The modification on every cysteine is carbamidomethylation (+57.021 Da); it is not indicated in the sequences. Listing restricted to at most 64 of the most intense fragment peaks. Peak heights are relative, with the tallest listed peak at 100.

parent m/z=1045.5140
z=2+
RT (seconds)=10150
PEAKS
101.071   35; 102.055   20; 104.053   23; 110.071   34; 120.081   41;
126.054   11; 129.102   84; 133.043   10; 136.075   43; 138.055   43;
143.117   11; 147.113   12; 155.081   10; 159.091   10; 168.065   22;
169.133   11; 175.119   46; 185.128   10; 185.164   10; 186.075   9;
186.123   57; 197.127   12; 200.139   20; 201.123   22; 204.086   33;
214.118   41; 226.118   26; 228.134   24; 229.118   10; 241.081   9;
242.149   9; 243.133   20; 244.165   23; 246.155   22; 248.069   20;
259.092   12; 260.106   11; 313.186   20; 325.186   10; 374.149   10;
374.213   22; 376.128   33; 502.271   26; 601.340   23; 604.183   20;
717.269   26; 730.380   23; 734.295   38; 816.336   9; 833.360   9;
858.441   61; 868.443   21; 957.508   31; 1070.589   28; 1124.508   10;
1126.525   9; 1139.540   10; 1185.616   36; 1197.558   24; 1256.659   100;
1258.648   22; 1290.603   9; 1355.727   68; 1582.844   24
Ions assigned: y1 +R = 175.119 | y2 +A = 246.155 | y3 +Q = 374.213 | y4 +Q = 502.271 | y5 +V = 601.340 | y6 +E = 730.380 | y7 +Q = 858.441 | y8 +V = 957.508 | y9 +L = 1070.589 | y10 +D = 1185.616 | y11 +A = 1256.659 | y12 +V = 1355.727 | y14 +NL = 1582.844 | b2 +SC = 248.069 | b3 +Q = 376.128 | b6 +MNL = 734.295 | b7 +V = 833.360 | b5-NH3 = 604.183 | b6-NH3 = 717.269 | b7-NH3 = 816.336 | internal NL-CO = 200.139 | internal DL-CO = 201.123 | internal NL = 228.134 | internal DL = 229.118 | internal QM = 260.106 | internal QMN = 374.149 | Imm-Q = 101.071 | Imm-E = 102.055 | Imm-M = 104.053 | Imm-C(cam) = 133.043
Best candidate: SCQMNLVADLVQEVQQAR selected as M+1 (strong)
PTMs: only the fixed ones
Elemental formula: C85H145N27O30S2
Share of listed intensity explained: 54%
Protein match: FAS-associated death domain protein (FADD, Q13158)
Observed mass: 2089.013 Da (M+1 peak)
Stretches of unproven order: S1-C2, N5-L6

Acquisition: The origin of the sample is Homo sapiens. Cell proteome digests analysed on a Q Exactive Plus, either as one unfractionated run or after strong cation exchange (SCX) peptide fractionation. Cleavage enzyme: trypsin. Fragmentation method: HCD.